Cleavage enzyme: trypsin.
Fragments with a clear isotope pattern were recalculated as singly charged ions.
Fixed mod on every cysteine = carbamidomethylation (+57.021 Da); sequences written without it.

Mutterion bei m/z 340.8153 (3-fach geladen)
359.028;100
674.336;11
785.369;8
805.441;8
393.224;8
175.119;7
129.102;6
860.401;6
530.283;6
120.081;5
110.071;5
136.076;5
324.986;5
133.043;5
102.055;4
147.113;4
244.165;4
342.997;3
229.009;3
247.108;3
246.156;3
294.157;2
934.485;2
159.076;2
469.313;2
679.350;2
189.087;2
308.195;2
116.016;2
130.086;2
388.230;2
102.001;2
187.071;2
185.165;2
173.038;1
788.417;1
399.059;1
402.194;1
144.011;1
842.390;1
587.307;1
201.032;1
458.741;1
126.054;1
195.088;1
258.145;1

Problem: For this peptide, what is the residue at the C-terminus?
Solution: It is arginine (R).

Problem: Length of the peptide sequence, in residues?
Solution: 9 residues long.

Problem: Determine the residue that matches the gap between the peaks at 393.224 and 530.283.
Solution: The gap is 137.059, which matches histidine (H), residue mass 137.059.

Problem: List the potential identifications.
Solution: CGESGHFAR (confident)

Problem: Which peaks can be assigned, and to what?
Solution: y1+ = 175.119 | y2+ = 246.156 | y3+ = 393.224 | y4+ = 530.283 | y5+ = 587.307 | y5++ = 294.157 | y6+ = 674.336 | y7++ = 402.194 | y8+ = 860.401 | y7-H2O+ = 785.369 | y8-H2O+ = 842.390 | a1+ = 133.043 | imm(E) = 102.055 | imm(H) = 110.071 | imm(F) = 120.081

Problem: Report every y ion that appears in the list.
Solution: y1, y2, y3, y4, y5, y6, y7 and y8.